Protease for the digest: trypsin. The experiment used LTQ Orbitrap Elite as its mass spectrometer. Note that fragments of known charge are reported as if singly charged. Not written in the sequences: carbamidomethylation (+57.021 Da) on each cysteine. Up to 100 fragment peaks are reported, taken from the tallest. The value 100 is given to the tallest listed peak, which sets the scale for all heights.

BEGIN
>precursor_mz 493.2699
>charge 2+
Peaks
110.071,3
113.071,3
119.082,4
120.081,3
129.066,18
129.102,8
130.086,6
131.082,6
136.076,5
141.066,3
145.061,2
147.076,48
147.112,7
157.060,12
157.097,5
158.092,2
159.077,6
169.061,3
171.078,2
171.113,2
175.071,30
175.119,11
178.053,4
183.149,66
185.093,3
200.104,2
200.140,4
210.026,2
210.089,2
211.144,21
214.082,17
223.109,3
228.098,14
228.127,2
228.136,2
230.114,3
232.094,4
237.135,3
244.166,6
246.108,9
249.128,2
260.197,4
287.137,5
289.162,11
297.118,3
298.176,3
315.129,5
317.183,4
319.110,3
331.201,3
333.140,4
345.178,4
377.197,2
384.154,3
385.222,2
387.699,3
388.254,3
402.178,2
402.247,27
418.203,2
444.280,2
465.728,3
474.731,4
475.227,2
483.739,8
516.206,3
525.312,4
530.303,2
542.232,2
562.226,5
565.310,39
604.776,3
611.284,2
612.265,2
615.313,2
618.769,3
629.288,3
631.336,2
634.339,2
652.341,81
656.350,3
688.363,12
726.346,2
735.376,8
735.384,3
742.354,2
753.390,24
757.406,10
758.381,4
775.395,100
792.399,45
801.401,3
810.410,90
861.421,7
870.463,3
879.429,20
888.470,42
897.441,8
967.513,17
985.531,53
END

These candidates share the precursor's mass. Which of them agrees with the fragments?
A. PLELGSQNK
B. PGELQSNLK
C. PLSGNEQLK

Choice C (PLSGNEQLK). Match counts for b and y ions: 4 for A, 4 for B and 10 for C.

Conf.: firm
Fragment assignments:
y1 +K: 147.112
y2 +L: 260.197
y3 +Q: 388.254
y5 +NE: 631.336
y6 +G: 688.363
y7 +S: 775.395
y8 +L: 888.470
b2 +PL: 211.144
b3 +S: 298.176
b7: 726.346
y1-H2O: 129.102
y1-NH3: 130.086
y8-H2O: 870.463
a2: 183.149
precursor: 985.531